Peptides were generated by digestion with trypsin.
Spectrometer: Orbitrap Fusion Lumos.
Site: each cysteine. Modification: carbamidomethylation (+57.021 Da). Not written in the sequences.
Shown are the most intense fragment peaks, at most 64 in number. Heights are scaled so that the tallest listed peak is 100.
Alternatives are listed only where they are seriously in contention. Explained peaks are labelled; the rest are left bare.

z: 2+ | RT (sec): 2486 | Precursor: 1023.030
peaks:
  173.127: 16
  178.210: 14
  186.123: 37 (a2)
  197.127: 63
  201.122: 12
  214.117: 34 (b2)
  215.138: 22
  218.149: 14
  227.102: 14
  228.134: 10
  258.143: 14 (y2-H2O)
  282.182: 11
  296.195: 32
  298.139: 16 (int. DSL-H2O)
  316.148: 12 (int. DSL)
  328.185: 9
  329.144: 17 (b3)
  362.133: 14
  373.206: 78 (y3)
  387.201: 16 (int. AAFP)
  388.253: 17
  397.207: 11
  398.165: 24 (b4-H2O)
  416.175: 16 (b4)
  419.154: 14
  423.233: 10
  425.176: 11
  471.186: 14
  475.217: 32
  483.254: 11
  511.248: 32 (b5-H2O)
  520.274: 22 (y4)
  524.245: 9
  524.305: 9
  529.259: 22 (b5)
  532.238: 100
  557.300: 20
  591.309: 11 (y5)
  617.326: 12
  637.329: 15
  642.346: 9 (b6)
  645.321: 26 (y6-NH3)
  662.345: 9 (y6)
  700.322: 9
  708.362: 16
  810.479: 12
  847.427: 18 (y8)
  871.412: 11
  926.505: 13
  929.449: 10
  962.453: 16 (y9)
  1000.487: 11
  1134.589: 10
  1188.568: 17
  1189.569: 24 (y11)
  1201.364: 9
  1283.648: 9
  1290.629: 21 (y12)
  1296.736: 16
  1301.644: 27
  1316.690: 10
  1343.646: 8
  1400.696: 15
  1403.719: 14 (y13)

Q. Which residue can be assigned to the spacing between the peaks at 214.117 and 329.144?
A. The observed gap, 115.027, agrees with the residue mass of aspartate (D), 115.027.

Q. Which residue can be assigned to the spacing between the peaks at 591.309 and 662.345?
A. The peaks are 71.036 apart, matching alanine (A) with residue mass 71.037.

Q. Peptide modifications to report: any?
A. No, none.

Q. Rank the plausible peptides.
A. NVDSLIITNLDGQAAFPEK
P(correct): 90%